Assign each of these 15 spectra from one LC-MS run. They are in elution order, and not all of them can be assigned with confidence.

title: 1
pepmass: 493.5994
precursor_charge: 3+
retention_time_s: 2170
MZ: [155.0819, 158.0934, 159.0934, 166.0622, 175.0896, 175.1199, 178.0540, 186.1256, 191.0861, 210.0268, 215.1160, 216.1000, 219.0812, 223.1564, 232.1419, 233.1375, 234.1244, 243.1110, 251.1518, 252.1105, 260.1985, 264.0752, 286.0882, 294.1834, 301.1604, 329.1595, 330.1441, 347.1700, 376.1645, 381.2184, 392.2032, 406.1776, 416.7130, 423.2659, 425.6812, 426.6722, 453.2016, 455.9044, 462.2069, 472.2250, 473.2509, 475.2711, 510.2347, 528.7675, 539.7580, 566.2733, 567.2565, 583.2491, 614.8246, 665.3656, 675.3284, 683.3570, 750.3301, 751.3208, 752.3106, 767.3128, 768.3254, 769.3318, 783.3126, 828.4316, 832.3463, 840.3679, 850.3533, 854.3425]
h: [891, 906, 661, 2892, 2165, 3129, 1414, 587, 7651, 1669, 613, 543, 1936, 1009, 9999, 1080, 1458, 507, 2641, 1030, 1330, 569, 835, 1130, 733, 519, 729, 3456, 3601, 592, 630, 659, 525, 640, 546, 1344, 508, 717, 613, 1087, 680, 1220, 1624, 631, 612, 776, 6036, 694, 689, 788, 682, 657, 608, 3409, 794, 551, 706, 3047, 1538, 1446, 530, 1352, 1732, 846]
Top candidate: IHNTK(cam)YNQYLK
ID confidence: 40%
Explained peaks: {"y2": 260.1985, "y3": 423.2659, "y5": 665.3656, "y6": 828.4316, "y9 2+": 614.8246, "y10 2+": 683.3570, "y10 3+": 455.9044, "b2": 251.1518, "b8 2+": 528.7675, "a2": 223.1564}

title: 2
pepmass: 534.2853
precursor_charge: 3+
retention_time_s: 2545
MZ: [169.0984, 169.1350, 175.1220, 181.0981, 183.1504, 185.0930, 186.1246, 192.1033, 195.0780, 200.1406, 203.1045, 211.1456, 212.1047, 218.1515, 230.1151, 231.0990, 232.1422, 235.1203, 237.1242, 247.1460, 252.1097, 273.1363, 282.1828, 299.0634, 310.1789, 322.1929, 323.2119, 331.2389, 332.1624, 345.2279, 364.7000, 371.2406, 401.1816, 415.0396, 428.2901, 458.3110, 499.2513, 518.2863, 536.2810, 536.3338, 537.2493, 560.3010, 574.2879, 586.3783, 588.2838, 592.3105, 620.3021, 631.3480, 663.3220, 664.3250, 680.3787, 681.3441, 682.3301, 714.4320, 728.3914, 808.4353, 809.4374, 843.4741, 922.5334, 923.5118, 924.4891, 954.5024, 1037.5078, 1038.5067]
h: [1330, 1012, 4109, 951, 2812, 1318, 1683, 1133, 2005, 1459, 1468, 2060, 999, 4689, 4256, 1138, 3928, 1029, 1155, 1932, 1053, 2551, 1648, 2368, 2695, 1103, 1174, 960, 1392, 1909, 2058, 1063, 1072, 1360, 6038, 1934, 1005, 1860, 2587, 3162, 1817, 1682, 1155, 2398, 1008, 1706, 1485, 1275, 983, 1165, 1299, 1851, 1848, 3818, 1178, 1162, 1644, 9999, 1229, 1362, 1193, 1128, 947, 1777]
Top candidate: K(cam)YTTELENHPLAK
ID confidence: 35%
Competing matches: (cam)-KYTTELENHPLAK, 5%
The peaks do not settle the modification site.
Explained peaks (top candidate): {"y2": 218.1515, "y3": 331.2389, "y4": 428.2901, "y7": 808.4353, "y2-H2O": 200.1406, "b2-NH3": 332.1624}

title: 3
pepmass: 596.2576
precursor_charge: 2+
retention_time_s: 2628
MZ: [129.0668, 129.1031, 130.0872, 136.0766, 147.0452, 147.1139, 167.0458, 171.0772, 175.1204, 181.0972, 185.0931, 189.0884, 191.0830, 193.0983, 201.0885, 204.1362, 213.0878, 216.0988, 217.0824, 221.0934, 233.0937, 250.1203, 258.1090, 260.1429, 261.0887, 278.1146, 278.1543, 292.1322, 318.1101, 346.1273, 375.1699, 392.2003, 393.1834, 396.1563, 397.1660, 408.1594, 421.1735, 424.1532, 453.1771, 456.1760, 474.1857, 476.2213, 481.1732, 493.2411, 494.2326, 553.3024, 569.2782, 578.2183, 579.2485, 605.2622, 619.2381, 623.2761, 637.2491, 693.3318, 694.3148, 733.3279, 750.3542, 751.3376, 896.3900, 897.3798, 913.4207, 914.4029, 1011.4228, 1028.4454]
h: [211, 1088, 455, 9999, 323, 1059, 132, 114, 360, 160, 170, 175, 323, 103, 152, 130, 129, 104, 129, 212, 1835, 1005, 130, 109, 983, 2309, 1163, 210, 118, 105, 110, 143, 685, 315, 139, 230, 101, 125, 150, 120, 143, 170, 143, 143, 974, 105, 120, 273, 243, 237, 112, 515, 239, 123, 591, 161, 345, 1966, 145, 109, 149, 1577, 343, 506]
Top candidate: YNYGAETN(deam)MK
ID confidence: 98%
Explained intensity: 80%
Explained peaks: {"y1": 147.1139, "y2": 278.1543, "y3": 393.1834, "y4": 494.2326, "y5": 623.2761, "y6": 694.3148, "y7": 751.3376, "y8": 914.4029, "y9": 1028.4454, "b2": 278.1146, "y1-H2O": 129.1031, "y1-NH3": 130.0872, "y2-H2O": 260.1429, "y3-H2O": 375.1699, "y4-H2O": 476.2213, "y5-H2O": 605.2622, "y7-H2O": 733.3279, "y8-H2O": 896.3900, "y8-NH3": 897.3798, "y9-NH3": 1011.4228, "b2-NH3": 261.0887, "b3-NH3": 424.1532, "b4-NH3": 481.1732, "a2": 250.1203, "internal GA": 129.0668, "internal TN(deam)-CO": 189.0884, "internal YG-CO": 193.0983, "internal AE": 201.0885, "internal TN(deam)": 217.0824, "internal YG": 221.0934, "internal GAE": 258.1090, "internal YGA": 292.1322, "internal ETN(deam)": 346.1273, "internal YGAE": 421.1735, "Y immonium": 136.0766}

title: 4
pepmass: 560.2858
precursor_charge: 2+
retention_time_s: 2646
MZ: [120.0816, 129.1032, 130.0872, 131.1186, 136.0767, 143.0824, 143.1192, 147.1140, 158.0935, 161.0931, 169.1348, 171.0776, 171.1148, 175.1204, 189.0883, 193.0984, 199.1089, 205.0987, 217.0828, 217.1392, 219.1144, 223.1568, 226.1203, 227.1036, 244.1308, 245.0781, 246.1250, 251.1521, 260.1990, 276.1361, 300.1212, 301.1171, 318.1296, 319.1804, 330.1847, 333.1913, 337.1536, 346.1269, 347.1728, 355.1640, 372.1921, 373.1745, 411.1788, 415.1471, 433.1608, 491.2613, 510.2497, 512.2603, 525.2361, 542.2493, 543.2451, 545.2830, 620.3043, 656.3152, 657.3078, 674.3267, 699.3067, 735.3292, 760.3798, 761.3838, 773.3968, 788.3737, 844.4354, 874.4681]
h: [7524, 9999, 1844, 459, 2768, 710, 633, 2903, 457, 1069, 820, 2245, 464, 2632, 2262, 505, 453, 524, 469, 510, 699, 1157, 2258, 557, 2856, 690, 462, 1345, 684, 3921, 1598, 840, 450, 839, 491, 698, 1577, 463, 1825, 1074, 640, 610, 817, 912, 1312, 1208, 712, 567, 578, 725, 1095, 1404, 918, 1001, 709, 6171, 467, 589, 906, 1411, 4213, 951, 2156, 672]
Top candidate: AGFAVQ(deam)GNAQR
ID confidence: 90%
Explained intensity: 34%
Explained peaks: {"y1": 175.1204, "y5": 545.2830, "y6": 674.3267, "y7": 773.3968, "y8": 844.4354, "b3": 276.1361, "b4": 347.1728, "y1-NH3": 158.0935, "a4": 319.1804, "internal Q(deam)GN": 301.1171, "F immonium": 120.0816}

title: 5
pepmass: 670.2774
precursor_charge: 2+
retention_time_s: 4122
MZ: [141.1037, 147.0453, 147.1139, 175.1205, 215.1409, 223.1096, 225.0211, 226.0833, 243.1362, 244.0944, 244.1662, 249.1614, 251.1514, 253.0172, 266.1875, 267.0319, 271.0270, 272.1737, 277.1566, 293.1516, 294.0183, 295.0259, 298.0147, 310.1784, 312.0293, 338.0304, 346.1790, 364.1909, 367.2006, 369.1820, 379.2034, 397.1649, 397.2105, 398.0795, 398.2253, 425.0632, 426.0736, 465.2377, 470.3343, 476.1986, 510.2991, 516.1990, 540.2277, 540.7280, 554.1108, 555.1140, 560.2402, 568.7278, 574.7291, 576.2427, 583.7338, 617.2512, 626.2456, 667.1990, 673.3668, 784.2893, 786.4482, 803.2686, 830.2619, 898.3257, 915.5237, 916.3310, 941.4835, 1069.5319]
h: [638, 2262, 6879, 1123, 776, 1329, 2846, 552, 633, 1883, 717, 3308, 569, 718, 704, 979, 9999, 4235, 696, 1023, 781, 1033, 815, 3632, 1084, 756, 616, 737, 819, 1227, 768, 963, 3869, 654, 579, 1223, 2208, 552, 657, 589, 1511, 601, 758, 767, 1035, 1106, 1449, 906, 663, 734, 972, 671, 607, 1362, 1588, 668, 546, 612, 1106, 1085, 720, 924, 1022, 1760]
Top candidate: DQQEIYISYK + an iron(III) ion in place of three protons (+52.911 Da) (site open)
ID confidence: 90%
Explained peaks: {"y1": 147.1139, "y2": 310.1784, "y3": 397.2105, "y4": 510.2991, "y5": 673.3668, "y6": 786.4482, "b2": 244.0944, "b4": 554.1108, "b5": 667.1990, "b6": 830.2619, "y2-NH3": 293.1516, "y3-H2O": 379.2034, "y7-NH3 2+": 476.1986, "y8-NH3 2+": 540.2277, "b2-H2O": 226.0833, "internal YIS-H2O": 346.1790, "internal YIS": 364.1909, "y8-NH3 2+ isotope": 540.7280}

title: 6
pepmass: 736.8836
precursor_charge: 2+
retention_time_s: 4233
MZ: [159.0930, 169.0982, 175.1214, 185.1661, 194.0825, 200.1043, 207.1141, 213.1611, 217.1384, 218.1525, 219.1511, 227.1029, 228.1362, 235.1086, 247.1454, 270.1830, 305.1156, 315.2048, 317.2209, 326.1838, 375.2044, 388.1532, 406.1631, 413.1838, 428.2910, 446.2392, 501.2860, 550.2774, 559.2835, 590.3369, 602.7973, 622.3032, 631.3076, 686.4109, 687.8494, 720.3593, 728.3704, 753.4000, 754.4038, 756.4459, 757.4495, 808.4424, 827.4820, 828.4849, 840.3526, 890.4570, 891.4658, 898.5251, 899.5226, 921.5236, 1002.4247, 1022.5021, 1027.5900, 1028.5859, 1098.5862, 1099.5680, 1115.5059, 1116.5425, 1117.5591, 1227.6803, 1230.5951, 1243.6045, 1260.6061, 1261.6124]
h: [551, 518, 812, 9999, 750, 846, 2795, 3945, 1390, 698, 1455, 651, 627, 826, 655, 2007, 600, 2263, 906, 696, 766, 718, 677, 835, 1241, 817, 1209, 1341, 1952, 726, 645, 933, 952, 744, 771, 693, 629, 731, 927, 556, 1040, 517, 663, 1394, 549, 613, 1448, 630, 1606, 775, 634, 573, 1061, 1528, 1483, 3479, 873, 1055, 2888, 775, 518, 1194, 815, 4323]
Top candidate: VIGSPEHYAW(ox)GIK
ID confidence: 70%
Explained peaks: {"y3": 317.2209, "y5": 590.3369, "y6": 753.4000, "y7": 890.4570, "y9": 1116.5425, "y11": 1260.6061, "b2": 213.1611, "b3": 270.1830, "y4-H2O": 501.2860, "y11-NH3 2+": 622.3032, "a2": 185.1661, "prec-NH3 2+": 728.3704, "W immonium": 159.0930}

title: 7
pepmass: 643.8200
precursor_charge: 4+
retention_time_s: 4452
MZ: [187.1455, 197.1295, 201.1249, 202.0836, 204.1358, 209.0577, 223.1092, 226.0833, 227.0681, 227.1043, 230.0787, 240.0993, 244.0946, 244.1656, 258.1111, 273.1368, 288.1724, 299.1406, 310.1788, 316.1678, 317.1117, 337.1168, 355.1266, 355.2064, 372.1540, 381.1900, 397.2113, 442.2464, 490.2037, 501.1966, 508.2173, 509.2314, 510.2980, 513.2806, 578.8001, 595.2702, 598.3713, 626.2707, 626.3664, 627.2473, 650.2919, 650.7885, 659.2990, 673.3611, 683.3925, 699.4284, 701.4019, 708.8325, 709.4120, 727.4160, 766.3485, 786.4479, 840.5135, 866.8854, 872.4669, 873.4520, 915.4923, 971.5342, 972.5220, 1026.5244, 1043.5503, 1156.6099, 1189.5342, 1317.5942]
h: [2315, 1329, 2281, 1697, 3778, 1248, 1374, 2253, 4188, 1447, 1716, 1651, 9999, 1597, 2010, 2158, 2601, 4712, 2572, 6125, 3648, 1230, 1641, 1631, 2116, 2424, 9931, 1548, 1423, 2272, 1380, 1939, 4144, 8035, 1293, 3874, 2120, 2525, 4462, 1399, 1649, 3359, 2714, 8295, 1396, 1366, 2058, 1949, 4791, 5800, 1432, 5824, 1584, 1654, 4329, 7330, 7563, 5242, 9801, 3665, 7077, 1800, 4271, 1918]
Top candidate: RDGLALTLSNDVQGDDGRPAYGD(-h2o)GK
ID confidence: 50%
Competing matches: RDGLALTLSNDVQGD(-h2o)DGRPAYGDGK, 15%; RDGLALTLSNDVQGDD(-h2o)GRPAYGDGK, 15%
The peaks do not settle the modification site.
Explained peaks (top candidate): {"y2": 204.1358, "y12": 1189.5342, "y12 2+": 595.2702, "y13": 1317.5942, "y13 2+": 659.2990, "y14 2+": 708.8325, "y15 2+": 766.3485, "y17 2+": 866.8854, "b4": 442.2464, "b5": 513.2806, "b6": 626.3664, "b7": 727.4160, "b11": 1156.6099, "b11 2+": 578.8001, "b20 2+": 1026.5244, "y13-H2O 2+": 650.2919, "y13-NH3 2+": 650.7885, "b7-H2O": 709.4120, "b7-H2O 2+": 355.2064, "a6": 598.3713, "internal SND": 317.1117}

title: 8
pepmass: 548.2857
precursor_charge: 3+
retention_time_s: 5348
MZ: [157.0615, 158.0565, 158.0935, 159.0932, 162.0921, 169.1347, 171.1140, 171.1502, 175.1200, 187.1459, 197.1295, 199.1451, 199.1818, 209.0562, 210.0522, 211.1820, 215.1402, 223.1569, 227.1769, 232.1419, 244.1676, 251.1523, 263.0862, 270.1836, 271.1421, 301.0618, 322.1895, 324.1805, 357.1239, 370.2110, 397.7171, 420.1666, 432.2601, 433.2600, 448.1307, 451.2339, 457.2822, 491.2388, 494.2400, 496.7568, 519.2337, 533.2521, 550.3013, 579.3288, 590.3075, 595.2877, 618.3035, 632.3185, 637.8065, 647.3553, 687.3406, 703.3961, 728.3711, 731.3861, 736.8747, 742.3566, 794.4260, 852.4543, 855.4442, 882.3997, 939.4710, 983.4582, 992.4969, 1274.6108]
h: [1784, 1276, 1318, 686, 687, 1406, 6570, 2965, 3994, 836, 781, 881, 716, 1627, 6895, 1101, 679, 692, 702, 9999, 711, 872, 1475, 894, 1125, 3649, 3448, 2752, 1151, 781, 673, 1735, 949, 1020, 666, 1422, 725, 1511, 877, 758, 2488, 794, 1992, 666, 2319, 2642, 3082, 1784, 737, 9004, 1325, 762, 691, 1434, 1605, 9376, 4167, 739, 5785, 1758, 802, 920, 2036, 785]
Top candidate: AVVVN(-nh3)GQHIFTFDGR
ID confidence: 45%
Competing matches: AVVVNGQ(-nh3)HIFTFDGR, 25%
The peaks do not settle the modification site.
Explained peaks (top candidate): {"y1": 175.1200, "y2": 232.1419, "y4": 494.2400, "y5": 595.2877, "y6": 742.3566, "y7": 855.4442, "y8": 992.4969, "y8 2+": 496.7568, "y11": 1274.6108, "y11 2+": 637.8065, "y12 2+": 687.3406, "y13 2+": 736.8747, "b2": 171.1140, "b3": 270.1836, "y1-NH3": 158.0935, "y13-NH3 2+": 728.3711, "internal N(-nh3)GQH": 420.1666}

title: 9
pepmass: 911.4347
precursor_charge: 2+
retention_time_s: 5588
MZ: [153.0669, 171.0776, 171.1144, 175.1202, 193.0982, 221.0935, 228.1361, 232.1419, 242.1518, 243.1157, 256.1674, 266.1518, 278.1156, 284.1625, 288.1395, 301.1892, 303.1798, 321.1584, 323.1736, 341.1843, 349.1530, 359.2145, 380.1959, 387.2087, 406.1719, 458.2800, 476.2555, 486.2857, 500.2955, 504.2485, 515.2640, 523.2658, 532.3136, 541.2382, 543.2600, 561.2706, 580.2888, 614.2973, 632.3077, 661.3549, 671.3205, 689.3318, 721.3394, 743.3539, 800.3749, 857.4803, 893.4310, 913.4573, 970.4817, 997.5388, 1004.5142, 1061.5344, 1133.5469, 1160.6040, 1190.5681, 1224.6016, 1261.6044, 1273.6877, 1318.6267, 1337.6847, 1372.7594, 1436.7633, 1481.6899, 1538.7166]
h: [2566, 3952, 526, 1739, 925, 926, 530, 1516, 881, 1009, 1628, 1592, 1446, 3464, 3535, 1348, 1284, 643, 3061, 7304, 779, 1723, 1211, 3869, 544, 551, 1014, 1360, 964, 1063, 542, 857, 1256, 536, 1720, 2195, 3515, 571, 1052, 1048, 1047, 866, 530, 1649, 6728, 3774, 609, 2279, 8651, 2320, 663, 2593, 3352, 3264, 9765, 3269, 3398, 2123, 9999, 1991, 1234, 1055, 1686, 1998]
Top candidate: (ac)-AGLGYGAGYGLGYGGYAGR
ID confidence: 70%
Explained peaks: {"y1": 175.1202, "y2": 232.1419, "y3": 303.1798, "y5": 523.2658, "y6": 580.2888, "y7": 743.3539, "y8": 800.3749, "y9": 913.4573, "y10": 970.4817, "y11": 1133.5469, "y12": 1190.5681, "y13": 1261.6044, "y14": 1318.6267, "y15": 1481.6899, "y16": 1538.7166, "b2": 171.0776, "b3": 284.1625, "b4": 341.1843, "b5": 504.2485, "b6": 561.2706, "b7": 632.3077, "b8": 689.3318, "b2-H2O": 153.0669, "b3-H2O": 266.1518, "b4-H2O": 323.1736, "b6-H2O": 543.2600, "b7-H2O": 614.2973, "b8-H2O": 671.3205, "a3": 256.1674, "a5": 476.2555, "internal GL": 171.1144, "internal GY-CO": 193.0982, "internal GY": 221.0935, "internal GLG": 228.1361, "internal GYG": 278.1156, "internal GYGA": 349.1530}

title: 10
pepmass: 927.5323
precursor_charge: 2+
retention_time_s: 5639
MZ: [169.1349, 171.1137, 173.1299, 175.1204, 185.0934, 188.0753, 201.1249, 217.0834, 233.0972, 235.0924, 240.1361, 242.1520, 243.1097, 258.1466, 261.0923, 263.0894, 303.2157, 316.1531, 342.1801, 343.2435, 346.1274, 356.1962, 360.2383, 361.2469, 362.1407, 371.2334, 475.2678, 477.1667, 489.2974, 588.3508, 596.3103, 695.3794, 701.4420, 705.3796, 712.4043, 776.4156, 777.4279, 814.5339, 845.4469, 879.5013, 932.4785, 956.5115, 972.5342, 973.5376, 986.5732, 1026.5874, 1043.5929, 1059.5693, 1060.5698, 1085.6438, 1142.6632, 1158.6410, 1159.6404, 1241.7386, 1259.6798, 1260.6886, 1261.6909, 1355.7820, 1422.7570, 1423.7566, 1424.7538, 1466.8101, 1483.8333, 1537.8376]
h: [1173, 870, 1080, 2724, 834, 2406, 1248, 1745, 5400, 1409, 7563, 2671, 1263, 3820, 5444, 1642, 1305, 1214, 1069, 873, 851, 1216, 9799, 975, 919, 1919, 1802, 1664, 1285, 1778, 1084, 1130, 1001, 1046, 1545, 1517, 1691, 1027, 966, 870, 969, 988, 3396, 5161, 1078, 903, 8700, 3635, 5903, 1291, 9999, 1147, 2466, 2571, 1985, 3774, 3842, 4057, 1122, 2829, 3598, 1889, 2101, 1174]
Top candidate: no confident match

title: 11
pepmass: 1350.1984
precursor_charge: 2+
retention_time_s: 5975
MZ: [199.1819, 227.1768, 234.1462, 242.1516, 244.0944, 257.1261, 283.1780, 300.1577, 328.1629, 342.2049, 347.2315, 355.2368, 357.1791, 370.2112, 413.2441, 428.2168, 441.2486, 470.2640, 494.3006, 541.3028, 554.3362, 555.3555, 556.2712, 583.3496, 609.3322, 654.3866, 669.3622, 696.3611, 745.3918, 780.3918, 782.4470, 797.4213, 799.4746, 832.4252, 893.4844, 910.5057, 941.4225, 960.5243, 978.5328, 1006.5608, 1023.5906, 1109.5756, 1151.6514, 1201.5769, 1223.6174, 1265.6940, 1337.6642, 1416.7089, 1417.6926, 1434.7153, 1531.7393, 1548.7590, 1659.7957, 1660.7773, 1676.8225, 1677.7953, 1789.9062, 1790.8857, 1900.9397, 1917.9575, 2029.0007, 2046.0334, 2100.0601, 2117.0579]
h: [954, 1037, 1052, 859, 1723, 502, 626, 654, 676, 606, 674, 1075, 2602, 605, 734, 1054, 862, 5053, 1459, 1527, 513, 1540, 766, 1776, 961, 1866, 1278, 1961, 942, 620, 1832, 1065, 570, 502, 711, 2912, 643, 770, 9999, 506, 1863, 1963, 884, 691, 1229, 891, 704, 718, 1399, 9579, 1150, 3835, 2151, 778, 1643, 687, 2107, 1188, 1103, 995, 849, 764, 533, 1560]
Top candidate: ILQDIAQQLQNPNNMPK(cam)SDFLSK
ID confidence: 75%
Explained peaks: {"y2": 234.1462, "y3": 347.2315, "y4": 494.3006, "y5": 609.3322, "y6": 696.3611, "y8": 978.5328, "y9": 1109.5756, "y10": 1223.6174, "y11": 1337.6642, "y12": 1434.7153, "y13": 1548.7590, "y14": 1676.8225, "y15": 1789.9062, "y16": 1917.9575, "y17": 2046.0334, "y18": 2117.0579, "b2": 227.1768, "b3": 355.2368, "b4": 470.2640, "b5": 583.3496, "b6": 654.3866, "b7": 782.4470, "b8": 910.5057, "b9": 1023.5906, "b10": 1151.6514, "b11": 1265.6940, "y8-H2O": 960.5243, "y12-H2O": 1416.7089, "y12-NH3": 1417.6926, "y13-NH3": 1531.7393, "y14-NH3": 1659.7957, "y16-NH3": 1900.9397, "y17-NH3": 2029.0007, "b8-NH3": 893.4844, "b9-NH3": 1006.5608, "a2": 199.1819, "a5": 555.3555, "internal LQ": 242.1516, "internal QD": 244.0944, "internal QQ": 257.1261, "internal PK(cam)": 283.1780, "internal DIA": 300.1577, "internal AQQ": 328.1629, "internal LQD": 357.1791, "internal QQL": 370.2112, "internal QDIA": 428.2168, "internal IAQQ": 441.2486, "internal PK(cam)SDFL": 745.3918}

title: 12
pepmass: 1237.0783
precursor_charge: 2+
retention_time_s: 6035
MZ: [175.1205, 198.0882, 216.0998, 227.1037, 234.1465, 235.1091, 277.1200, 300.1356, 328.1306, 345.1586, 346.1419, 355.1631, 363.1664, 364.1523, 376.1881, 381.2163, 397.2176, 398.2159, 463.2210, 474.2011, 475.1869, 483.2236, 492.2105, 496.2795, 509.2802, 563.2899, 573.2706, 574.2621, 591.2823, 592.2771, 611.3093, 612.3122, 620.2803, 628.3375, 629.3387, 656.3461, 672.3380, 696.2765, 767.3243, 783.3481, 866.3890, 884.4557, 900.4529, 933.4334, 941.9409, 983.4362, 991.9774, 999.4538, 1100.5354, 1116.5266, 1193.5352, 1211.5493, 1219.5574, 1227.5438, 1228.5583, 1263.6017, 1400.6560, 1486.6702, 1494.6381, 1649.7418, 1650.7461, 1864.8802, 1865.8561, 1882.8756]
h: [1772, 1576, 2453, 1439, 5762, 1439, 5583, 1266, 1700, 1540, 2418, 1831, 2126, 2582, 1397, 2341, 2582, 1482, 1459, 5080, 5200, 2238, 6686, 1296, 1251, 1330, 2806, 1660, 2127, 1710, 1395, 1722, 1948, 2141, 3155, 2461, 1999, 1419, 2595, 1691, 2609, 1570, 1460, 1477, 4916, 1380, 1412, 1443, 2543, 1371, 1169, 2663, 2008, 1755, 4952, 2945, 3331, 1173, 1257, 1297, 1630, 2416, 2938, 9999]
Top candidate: no peptide assigned

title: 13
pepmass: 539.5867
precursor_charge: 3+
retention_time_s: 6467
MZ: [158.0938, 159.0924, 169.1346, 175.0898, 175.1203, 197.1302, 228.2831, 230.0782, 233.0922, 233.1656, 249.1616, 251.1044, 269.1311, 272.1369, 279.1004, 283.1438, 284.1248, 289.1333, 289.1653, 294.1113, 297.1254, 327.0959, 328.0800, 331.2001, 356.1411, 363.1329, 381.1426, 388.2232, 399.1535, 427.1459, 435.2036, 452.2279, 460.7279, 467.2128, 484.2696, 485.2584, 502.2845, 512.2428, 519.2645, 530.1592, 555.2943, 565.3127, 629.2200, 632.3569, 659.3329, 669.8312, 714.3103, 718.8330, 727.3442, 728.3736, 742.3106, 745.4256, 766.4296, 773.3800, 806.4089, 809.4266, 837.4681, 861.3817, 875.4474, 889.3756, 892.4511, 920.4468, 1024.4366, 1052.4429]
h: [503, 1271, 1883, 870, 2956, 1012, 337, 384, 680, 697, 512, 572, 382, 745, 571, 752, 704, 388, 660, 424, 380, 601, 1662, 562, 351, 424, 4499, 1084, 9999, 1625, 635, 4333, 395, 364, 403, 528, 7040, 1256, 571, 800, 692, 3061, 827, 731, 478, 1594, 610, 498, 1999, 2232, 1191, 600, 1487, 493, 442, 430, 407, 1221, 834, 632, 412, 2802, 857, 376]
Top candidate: YDNDVLFYIYNR plus a sodium ion in place of a proton (+21.982 Da), site not determined
ID confidence: 90%
Explained peaks: {"y1": 175.1203, "y2": 289.1653, "y3": 452.2279, "y4": 565.3127, "y5": 728.3736, "y6": 875.4474, "y10 2+": 669.8312, "y11 2+": 727.3442, "b2": 279.1004, "b5": 629.2200, "b6": 742.3106, "b7": 889.3756, "b8": 1052.4429, "y1-NH3": 158.0938, "y2-NH3": 272.1369, "y3-NH3": 435.2036, "y11-NH3 2+": 718.8330, "a2": 251.1044, "a6": 714.3103, "a7": 861.3817}

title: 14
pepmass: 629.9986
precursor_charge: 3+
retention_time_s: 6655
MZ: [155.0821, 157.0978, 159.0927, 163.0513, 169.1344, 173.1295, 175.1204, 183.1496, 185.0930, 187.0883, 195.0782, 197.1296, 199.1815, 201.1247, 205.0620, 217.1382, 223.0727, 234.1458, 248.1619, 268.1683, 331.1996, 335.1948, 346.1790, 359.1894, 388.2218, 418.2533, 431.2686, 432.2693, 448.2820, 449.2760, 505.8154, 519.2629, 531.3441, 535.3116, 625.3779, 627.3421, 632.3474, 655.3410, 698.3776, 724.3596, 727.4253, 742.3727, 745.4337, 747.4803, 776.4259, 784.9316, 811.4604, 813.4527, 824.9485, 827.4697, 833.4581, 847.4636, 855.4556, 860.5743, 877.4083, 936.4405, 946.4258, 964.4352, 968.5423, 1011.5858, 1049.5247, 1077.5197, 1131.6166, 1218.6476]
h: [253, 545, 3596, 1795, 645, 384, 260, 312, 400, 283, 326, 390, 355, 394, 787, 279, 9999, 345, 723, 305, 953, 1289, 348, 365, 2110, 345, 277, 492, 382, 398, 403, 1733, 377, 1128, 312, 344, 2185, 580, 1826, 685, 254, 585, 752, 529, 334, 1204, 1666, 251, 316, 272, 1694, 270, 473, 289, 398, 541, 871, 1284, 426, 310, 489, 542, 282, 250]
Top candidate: AEAMRPAQSILYSLSTK plus a sodium ion in place of a proton (+21.982 Da), site not determined
ID confidence: 90%
Explained peaks: {"y2": 248.1619, "y3": 335.1948, "y4": 448.2820, "y5": 535.3116, "y6": 698.3776, "y7": 811.4604, "y9": 1011.5858, "y15 2+": 833.4581, "b2": 223.0727, "b8": 877.4083, "b9": 964.4352, "b10": 1077.5197, "y15-NH3 2+": 824.9485, "b2-H2O": 205.0620, "b9-H2O": 946.4258, "a2": 195.0782, "a9": 936.4405, "a10": 1049.5247, "internal SI-CO": 173.1295, "internal SI": 201.1247, "internal AMR": 359.1894}

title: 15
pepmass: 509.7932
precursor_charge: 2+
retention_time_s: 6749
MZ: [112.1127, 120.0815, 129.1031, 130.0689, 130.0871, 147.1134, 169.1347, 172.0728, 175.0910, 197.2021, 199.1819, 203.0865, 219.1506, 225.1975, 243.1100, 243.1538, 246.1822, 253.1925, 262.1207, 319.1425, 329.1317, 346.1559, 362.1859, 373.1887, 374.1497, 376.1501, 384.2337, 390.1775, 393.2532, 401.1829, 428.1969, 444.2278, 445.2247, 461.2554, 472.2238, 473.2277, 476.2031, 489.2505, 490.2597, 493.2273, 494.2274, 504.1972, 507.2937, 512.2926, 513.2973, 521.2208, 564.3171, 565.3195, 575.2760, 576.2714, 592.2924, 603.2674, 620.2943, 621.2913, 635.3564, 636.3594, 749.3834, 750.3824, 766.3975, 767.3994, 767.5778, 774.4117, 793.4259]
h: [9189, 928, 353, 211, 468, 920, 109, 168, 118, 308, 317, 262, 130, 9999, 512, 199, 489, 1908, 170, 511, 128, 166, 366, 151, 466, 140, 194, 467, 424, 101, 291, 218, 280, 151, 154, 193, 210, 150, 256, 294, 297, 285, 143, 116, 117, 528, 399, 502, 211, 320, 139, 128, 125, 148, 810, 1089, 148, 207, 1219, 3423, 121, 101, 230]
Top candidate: (+26)-LIMAGNFVK
ID confidence: 90%
Explained intensity: 71%
Explained peaks: {"y1": 147.1134, "y2": 246.1822, "y3": 393.2532, "y4": 507.2937, "y5": 564.3171, "y6": 635.3564, "y7": 766.3975, "b2": 253.1925, "b3": 384.2337, "b5": 512.2926, "y1-H2O": 129.1031, "y1-NH3": 130.0871, "a1": 112.1127, "a2": 225.1975, "internal GN": 172.0728, "internal MA-CO": 175.0910, "internal MA": 203.0865, "internal AGN": 243.1100, "internal NF": 262.1207, "internal GNF": 319.1425, "internal MAGN": 374.1497, "internal AGNF": 390.1775, "F immonium": 120.0815}

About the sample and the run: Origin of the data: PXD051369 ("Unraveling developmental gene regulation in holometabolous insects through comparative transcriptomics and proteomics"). Species sampled: Bombyx mori. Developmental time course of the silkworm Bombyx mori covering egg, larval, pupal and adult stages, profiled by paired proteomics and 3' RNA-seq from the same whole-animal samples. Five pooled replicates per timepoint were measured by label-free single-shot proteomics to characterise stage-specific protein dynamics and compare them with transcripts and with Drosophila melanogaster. Digest: trypsin. Note that the data were acquired on Orbitrap Exploris 480 with HCD fragmentation.